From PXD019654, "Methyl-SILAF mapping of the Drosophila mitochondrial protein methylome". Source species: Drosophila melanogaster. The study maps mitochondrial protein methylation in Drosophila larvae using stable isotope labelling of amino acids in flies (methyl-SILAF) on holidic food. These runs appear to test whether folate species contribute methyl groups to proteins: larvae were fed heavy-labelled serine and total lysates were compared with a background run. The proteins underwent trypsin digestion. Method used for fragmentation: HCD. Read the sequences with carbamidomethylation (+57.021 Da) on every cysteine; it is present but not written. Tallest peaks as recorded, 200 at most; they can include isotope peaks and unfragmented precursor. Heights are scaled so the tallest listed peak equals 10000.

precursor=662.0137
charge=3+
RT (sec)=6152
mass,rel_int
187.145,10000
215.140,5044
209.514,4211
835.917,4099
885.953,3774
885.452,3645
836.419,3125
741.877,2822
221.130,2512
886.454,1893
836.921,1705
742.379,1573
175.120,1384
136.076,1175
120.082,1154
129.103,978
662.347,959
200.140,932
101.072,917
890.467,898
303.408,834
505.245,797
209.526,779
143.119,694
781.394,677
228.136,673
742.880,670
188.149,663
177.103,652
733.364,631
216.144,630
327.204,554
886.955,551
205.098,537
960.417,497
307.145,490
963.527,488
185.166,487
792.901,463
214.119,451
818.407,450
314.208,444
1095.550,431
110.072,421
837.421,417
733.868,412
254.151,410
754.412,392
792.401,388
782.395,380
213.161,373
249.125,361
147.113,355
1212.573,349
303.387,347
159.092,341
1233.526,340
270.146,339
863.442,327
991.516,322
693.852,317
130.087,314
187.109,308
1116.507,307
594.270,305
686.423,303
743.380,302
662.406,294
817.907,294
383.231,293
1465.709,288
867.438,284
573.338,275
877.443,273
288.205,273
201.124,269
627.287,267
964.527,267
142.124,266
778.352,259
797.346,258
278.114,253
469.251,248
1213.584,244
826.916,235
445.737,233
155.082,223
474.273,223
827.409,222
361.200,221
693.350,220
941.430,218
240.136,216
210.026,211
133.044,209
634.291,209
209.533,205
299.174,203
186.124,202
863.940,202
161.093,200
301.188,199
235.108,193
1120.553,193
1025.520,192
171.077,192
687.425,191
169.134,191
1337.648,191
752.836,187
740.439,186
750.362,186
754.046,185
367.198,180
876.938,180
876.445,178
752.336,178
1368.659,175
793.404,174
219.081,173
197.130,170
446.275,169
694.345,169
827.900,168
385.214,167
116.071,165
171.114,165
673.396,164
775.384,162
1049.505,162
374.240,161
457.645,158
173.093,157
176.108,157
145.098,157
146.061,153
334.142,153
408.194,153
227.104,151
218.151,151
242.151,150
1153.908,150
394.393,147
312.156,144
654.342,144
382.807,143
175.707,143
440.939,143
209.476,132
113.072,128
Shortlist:
1. TLVSTPGVYERPHWWR | 99%
Modifications: none; Theoretical neutral mass: 1983.0115 Da; Precursor error: +3.9 ppm; Matched intensity: 58%; Backbone bonds with an ion: 9 of 15; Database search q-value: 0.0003; Source protein: Acyl-coenzyme A oxidase (Acox3, B7Z028); Measured neutral mass: 1983.019 Da; Residues whose order the peaks leave open: T1-L2, G7-E10, P12-W14
Marked peaks:
175.120,y1 +R
361.200,y2 +W
781.394,y5 +PHW
469.251,y6^2 +R
693.350,y10^2
741.877,y11^2 +P
792.401,y12^2 +T
835.917,y13^2 +S
885.452,y14^2 +V
215.140,b2 +TL
314.208,b3 +V
1049.505,y7-NH3
1212.573,y8-NH3
1368.659,y10-NH3
1465.709,y11-NH3
733.364,y11-NH3^2
826.916,y13-H2O^2
876.445,y14-H2O^2
197.130,b2-H2O
383.231,b4-H2O
187.145,a2
155.082,internal PG
185.166,internal LV-CO
187.109,internal VS
213.161,internal LV
254.151,internal PGV
110.072,imm H
136.076,imm Y
159.092,imm W
188.149,a2 isotope
216.144,b2 isotope
693.852,y10^2 isotope
733.868,y11-NH3^2 isotope
742.379,y11^2 isotope
742.880,y11^2 2nd isotope
743.380,y11^2 3rd isotope
782.395,y5 isotope
792.901,y12^2 isotope
793.404,y12^2 2nd isotope
836.419,y13^2 isotope
836.921,y13^2 2nd isotope
837.421,y13^2 3rd isotope
885.953,y14^2 isotope
886.454,y14^2 2nd isotope
886.955,y14^2 3rd isotope
1213.584,y8-NH3 isotope